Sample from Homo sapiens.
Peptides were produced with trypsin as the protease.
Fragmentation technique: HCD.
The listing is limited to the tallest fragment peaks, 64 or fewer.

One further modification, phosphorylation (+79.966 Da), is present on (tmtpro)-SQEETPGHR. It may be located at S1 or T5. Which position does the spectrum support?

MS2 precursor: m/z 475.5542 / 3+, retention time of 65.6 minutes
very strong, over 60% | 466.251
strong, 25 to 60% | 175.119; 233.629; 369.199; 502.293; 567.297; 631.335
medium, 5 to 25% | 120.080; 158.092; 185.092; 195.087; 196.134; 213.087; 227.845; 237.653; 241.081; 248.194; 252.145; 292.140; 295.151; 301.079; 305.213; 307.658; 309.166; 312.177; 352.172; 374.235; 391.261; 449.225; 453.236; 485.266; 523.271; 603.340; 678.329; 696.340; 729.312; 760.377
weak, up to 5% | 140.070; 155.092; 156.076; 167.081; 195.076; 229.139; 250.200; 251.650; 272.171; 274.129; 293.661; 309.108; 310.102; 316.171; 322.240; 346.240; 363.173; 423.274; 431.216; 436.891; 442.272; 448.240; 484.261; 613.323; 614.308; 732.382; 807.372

The modified residue is S1: (tmtpro)-S(ph)QEETPGHR. y(5) at 567.297, y(6) at 696.340 and b(3) at 729.312 can be matched with the modification on S1, but not with it on T5.

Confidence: confident
Fragment assignments: 158.092 y(1)-NH3; 175.119 y(1); 195.087 int GH; 233.629 y(4)^2+; 292.140 int PGH; 295.151 y(2)-NH3; 305.213 cleaved tag; 312.177 y(2); 352.172 y(3)-NH3; 369.199 y(3); 448.240 y(4)-H2O; 449.225 y(4)-NH3; 466.251 y(4); 502.293 b(2)-H3PO4; 567.297 y(5); 631.335 b(3)-H3PO4; 678.329 y(6)-H2O; 696.340 y(6); 729.312 b(3); 760.377 b(4)-H3PO4; 807.372 y(7)-H2O